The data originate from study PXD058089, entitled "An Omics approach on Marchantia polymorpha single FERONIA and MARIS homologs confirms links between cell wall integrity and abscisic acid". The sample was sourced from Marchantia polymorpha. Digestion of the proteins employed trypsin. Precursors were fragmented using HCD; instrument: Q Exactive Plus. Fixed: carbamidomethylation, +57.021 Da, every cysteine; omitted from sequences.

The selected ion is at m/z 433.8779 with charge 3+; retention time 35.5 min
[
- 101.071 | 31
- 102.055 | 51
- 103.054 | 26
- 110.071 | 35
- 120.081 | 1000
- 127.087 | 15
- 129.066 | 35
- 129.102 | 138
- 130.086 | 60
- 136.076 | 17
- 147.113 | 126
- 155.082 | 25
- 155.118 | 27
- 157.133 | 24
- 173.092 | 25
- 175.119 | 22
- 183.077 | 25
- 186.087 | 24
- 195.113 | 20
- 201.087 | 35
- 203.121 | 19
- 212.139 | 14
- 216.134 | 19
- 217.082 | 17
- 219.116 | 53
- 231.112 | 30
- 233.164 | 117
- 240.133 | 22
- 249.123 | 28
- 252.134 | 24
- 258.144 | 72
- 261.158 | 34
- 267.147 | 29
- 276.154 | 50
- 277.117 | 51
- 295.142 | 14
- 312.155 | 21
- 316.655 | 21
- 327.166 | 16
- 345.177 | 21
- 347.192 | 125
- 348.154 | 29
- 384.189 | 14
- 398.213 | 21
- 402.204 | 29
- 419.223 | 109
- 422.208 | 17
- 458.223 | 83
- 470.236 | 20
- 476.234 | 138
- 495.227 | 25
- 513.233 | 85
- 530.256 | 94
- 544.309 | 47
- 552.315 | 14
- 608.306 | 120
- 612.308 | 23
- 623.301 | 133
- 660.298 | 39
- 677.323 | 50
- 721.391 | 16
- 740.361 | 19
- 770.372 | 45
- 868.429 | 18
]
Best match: KSEGQFFEAEK 0.99
Mods: none
Calculated monoisotopic mass: 1298.6143 Da
Bonds covered: 8 of 10
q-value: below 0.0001
Source protein: Large ribosomal subunit protein uL6 N-terminal domain-containing protein (AXG93_4421s1160, A0A176WI35)
Measured neutral mass: 1298.612 Da
Residues whose order the peaks leave open: K1-S2, G4-Q5
Peak labels: 101.071 is Imm-Q, 102.055 is Imm-E, 120.081 is Imm-F, 129.102 is y1-H2O+, 130.086 is y1-NH3+, 147.113 is y1+, 173.092 is b3++, 183.077 is internal EA-H2O, 186.087 is internal GQ, 201.087 is internal EA, 216.134 is b2+, 217.082 is internal SE, 249.123 is internal FE-CO, 258.144 is y2-H2O+, 267.147 is internal FF-CO, 276.154 is y2+, 277.117 is internal FE, 295.142 is internal FF, 312.155 is y5++, 327.166 is b3-H2O+, 345.177 is b3+, 347.192 is y3+, 348.154 is internal FEA, 384.189 is b4-H2O+, 458.223 is y4-H2O+, 476.234 is y4+, 495.227 is internal FFEA, 513.233 is b5-NH3+, 530.256 is b5+, 623.301 is y5+, 660.298 is b6-NH3+, 677.323 is b6+, 770.372 is y6+